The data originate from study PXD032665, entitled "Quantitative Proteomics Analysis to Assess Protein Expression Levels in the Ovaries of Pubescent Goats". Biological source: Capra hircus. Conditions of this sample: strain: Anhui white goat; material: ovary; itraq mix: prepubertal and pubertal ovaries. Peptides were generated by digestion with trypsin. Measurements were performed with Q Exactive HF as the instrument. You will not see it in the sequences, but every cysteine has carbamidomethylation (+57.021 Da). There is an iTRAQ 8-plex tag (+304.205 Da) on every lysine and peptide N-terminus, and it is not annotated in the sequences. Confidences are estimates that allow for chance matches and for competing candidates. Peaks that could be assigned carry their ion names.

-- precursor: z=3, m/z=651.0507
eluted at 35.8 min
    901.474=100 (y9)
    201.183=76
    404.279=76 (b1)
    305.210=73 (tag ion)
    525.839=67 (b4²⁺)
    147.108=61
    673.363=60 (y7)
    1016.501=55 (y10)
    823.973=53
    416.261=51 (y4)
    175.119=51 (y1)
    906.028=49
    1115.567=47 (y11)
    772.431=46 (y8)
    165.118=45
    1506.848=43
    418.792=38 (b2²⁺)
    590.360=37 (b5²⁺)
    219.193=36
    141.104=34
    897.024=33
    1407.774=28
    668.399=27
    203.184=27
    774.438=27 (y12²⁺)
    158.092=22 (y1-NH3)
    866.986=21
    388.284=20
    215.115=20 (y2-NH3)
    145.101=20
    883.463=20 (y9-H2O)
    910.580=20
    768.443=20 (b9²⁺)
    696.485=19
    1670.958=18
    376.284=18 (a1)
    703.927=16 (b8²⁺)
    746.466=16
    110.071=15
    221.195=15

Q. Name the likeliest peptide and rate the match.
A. VKVDEVGAEALGR, 99%

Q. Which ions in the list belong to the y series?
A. y1, y4, y7, y8, y9, y10, y11 and y12.